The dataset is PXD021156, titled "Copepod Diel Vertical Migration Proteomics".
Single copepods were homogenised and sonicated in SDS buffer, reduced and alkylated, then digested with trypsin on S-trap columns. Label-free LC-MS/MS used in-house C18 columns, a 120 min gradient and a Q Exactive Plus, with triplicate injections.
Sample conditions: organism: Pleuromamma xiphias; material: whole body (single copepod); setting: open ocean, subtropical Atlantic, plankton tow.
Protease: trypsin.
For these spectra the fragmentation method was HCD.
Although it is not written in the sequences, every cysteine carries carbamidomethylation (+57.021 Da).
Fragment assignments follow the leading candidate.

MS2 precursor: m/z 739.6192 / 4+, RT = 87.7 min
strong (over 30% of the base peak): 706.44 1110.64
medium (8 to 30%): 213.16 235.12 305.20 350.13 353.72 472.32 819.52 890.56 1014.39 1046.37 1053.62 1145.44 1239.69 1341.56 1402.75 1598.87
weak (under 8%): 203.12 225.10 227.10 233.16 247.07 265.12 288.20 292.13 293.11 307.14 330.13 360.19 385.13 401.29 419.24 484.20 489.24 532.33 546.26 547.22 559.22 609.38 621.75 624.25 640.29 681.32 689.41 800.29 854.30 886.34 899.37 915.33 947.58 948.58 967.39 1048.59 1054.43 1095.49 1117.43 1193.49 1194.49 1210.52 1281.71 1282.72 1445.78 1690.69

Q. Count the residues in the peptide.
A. It contains 27 residues.

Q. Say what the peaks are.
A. b2 at 213.16, internal SH at 225.10, internal PH at 235.12, internal YE-CO at 265.12, y2 at 288.20, internal GYA at 292.13, internal YE at 293.11, y5²⁺ at 305.20, internal YEG at 350.13, y6²⁺ at 353.72, internal PVY at 360.19, y3 at 401.29, internal ALPH at 419.24, y4 at 472.32, internal PVYE at 489.24, internal PHAIL at 532.33, internal PVYEG at 546.26, y5 at 609.38, y6-NH3 at 689.41, y6 at 706.44, y7 at 819.52, y8 at 890.56, y9 at 1053.62, y10 at 1110.64, y11 at 1239.69, y12 at 1402.75, y14 at 1598.87

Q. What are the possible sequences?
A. LVCDSGDGVSHMVPVYEGYALPHAILR
Confidence: near certain

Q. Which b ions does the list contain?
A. b2.

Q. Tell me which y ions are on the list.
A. y2, y3, y4, y5, y6, y7, y8, y9, y10, y11, y12 and y14.